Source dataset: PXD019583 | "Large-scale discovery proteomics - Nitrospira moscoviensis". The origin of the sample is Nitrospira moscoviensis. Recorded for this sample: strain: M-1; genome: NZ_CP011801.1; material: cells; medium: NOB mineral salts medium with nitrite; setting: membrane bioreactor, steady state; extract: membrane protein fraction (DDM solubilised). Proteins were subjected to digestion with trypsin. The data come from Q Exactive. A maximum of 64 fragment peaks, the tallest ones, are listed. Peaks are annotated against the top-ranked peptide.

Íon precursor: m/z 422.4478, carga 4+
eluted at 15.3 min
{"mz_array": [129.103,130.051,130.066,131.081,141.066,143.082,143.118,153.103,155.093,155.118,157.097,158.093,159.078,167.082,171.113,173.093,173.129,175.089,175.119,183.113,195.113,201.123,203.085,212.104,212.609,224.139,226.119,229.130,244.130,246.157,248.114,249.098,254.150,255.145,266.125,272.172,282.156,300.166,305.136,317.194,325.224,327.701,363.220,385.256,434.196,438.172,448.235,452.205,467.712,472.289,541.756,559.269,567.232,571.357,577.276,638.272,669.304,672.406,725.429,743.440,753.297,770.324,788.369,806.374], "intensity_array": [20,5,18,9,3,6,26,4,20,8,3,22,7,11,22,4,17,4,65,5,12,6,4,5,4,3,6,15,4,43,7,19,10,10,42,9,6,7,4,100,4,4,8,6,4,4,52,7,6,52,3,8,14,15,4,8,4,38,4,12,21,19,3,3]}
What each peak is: 175.119 -> y1 | 246.157 -> y2 | 317.194 -> y3 | 448.235 -> y4 | 577.276 -> y5 | 266.125 -> b2 | 452.205 -> b3 | 567.232 -> b4 | 638.272 -> b5 | 753.297 -> b6 | 158.093 -> y1-NH3 | 229.130 -> y2-NH3 | 300.166 -> y3-NH3 | 559.269 -> y5-H2O | 788.369 -> y8-H2O | 248.114 -> b2-H2O | 249.098 -> b2-NH3 | 434.196 -> b3-H2O | 467.712 -> b8-H2O(2+) | 131.081 -> int AS-CO | 141.066 -> int AS-H2O | 143.082 -> int AA | 159.078 -> int AS | 175.089 -> int MA-CO | 203.085 -> int MA | 244.130 -> int DK
Best match: HQWDADKASAEMAAR
Probability: 99%
Calculated monoisotopic mass: 1685.7580 Da
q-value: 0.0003
Protein match: Putative Outer membrane protein, OmpA/MotB family (NITMOv2_0198, A0A0K2G6R5)
Location: 39-53
Protein's organism: Nitrospira moscoviensis
Observed mass: 1685.762 Da